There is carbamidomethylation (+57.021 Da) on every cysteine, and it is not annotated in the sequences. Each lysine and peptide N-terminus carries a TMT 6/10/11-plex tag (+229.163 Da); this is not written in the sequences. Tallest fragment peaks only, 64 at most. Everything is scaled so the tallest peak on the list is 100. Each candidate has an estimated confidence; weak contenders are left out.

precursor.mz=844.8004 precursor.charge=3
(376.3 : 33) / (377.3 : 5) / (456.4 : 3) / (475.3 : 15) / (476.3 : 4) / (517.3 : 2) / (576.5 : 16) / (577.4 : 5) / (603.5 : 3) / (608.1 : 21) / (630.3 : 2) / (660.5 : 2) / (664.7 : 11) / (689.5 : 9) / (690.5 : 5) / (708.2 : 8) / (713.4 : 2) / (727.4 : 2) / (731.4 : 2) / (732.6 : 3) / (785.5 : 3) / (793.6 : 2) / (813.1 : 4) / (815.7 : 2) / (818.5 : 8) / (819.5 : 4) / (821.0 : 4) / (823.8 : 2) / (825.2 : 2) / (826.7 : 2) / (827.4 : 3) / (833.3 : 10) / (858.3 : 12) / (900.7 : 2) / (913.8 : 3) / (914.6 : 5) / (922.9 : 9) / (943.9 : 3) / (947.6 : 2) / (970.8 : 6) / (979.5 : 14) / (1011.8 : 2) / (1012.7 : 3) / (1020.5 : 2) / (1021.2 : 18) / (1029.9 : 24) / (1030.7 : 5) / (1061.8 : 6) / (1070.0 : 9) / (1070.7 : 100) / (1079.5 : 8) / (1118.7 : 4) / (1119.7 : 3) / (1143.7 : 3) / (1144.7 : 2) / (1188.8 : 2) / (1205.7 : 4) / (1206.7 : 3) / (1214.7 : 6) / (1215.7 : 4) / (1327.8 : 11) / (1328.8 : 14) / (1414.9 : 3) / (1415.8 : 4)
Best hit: LIS(+27.99)LTDENALSGNEELTVK
Certainty: toss-up, 55%
Also possible: LISLT(+27.99)DENALSGNEELTVK (long shot, 35%)
The fragments leave the site open.
Protein match: Endoplasmin (HSP90B1, P14625) | Protein positions: 117-135 | Taxon: Homo sapiens
Matched peaks (best match):
- y1 +K, 376.3
- y2 +V, 475.3
- y3 +T, 576.5
- y4 +L, 689.5
- y5 +E, 818.5
- y6 +E, 947.6
- y8 +GN, 1118.7
- y9 +S, 1205.7
- y9++, 603.5
- b2 +LI, 456.4
- b5 +S(+27.99)LT, 785.5
- b6 +D, 900.7
- b8 +EN, 1143.7
- b9 +A, 1214.7
- b9++, 608.1
- b10 +L, 1327.8
- b10++, 664.7
- b11 +S, 1414.9
- b11++, 708.2
- b13++ +GN, 793.6
- b14++ +E, 858.3
- b15++ +E, 922.9
- b18-H2O++, 1070.0
- b17++ or y17-H2O++, 1029.9
- y1 M+1, 377.3
- y2 M+1, 476.3
- y3 M+1, 577.4
- y4 M+1, 690.5
- y5 M+1, 819.5
- y8 M+1, 1119.7
- b8 M+1, 1144.7
- y9 M+1, 1206.7
- b9 M+1, 1215.7

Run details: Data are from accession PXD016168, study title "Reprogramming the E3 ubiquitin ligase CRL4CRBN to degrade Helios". Organism of origin: Homo sapiens. Conditions of this sample: run type: fraction series; strain: Jurkat; material: cells; health: T-cell acute lymphoblastic leukemia cell line; time: 4 hours; tmt channels: vehicle (DMSO) x3, ALV1 1 µM, ALV2 1 µM; fraction: 8. Digestion protease: trypsin. Mass spectrometer: Orbitrap Fusion Lumos. Fragmentation method: CID. Low-resolution MS/MS; allow 0.5 m/z on fragment masses.